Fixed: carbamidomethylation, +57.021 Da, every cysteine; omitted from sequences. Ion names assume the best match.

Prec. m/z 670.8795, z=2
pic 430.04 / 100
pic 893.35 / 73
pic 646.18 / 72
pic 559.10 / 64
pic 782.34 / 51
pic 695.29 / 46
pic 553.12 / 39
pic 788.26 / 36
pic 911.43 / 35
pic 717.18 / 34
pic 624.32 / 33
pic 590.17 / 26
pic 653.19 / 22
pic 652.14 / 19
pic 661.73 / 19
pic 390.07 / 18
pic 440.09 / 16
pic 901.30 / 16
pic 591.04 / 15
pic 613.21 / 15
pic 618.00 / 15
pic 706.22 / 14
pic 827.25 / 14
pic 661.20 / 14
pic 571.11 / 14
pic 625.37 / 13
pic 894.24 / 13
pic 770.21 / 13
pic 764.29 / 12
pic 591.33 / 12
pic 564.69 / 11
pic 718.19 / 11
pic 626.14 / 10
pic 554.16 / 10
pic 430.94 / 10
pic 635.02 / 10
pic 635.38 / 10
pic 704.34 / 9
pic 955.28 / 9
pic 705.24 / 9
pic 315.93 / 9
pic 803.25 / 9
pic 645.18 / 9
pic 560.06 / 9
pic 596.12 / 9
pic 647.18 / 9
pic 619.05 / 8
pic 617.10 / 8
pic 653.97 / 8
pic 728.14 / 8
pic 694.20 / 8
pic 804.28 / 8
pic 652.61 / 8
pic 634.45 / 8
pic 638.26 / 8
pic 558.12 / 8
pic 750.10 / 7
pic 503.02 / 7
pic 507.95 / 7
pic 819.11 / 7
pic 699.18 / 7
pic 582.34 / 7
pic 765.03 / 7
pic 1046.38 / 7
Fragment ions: 430.04 y4; 893.35 b10-H2O; 646.18 y6; 559.10 y5; 782.34 b9; 695.29 b8; 553.12 b6; 788.26 y8; 911.43 b10; 717.18 y7; 624.32 b7; 661.73 parent-H2O++; 440.09 b5; 901.30 y9; 625.37 b7 13C; 894.24 b10-H2O 13C; 770.21 y8-H2O; 764.29 b9-H2O; 718.19 y7 13C; 554.16 b6 13C; 430.94 y4 13C; 635.38 y13++; 560.06 y5 13C; 647.18 y6 13C; 699.18 y7-H2O
Candidate peptides:
1) AAIALLAASEPTGR [near certain]
Precursor error: -1.1 ppm
Share of listed intensity explained: 64%
Backbone bonds with an ion: 7 of 13
Measured neutral mass: 1339.744 Da

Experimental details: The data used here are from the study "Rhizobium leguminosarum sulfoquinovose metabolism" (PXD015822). Source species: Rhizobium cf. leguminosarum. Peptides were generated by digestion with trypsin. Acquisition: CID on LTQ Orbitrap Elite. Low-resolution MS/MS; allow 0.5 m/z on fragment masses.